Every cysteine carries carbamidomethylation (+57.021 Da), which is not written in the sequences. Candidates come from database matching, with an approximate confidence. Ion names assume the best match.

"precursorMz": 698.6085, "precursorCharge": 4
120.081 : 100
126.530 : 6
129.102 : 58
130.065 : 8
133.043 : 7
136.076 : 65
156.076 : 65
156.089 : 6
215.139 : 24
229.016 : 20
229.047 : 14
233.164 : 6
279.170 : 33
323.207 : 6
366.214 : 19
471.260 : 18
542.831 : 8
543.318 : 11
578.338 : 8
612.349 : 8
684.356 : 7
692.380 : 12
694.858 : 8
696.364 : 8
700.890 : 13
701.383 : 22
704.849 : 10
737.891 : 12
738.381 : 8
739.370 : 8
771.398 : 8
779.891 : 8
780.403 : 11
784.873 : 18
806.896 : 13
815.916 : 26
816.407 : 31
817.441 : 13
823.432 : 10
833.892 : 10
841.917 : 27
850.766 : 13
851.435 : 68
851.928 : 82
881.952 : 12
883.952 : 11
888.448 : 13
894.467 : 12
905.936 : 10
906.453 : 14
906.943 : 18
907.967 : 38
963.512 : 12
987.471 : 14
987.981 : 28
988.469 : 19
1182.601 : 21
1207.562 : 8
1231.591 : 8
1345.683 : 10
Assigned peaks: imm F 120.081, imm Y 136.076, y1+ 156.076, y3+ 366.214, b14++ 784.873, y24+++ 888.448, y12++ 692.380, b13++ 704.849, y11++ 612.349, imm C(cam) 133.043, internal-PPK 323.207
Peptide candidates: {"KNDGAVAGTRYFQCPPKFGLFAPIH": "60%"}
Measured neutral mass: 2790.405 Da

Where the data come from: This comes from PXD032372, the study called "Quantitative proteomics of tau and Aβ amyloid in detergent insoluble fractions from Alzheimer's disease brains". Source organism: Homo sapiens. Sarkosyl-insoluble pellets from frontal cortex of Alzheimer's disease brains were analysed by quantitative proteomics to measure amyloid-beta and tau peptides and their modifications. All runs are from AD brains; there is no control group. Experimental condition: material: frontal cortex; clinical group: Alzheimer's disease. The protease used was Lys-N. Measured on Orbitrap Eclipse (HCD).